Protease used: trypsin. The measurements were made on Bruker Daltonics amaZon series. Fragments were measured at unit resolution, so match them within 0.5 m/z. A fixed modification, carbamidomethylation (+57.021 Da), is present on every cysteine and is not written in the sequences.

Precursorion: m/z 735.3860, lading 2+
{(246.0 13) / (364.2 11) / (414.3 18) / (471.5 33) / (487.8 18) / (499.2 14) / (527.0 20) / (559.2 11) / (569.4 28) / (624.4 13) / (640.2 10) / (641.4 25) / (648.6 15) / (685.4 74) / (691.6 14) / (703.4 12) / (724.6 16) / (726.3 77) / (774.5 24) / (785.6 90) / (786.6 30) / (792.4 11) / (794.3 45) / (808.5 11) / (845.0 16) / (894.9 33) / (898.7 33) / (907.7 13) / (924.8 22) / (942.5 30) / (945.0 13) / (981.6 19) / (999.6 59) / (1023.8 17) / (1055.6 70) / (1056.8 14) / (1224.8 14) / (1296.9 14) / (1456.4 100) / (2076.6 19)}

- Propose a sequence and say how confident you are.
  1) FGGFYLGSIGGPAAR - very strong

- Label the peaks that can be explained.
  y2 +AR = 246.0, y4 +PA = 414.3, y5 +G = 471.5, y7 +IG = 641.4, y9 +GS = 785.6, y10 +L = 898.7, b6 = 685.4, b9 +GSI = 942.5, b10 +G = 999.6, b13 +GPA = 1224.8, b7-18 = 724.6, b10-18 = 981.6, y7-17 or y13-18^2 = 624.4, precursor-18^2 = 726.3, y9+i = 786.6

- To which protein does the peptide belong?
  Fumarate hydratase class I (fumA, A0A975BB58), residues 473 to 487.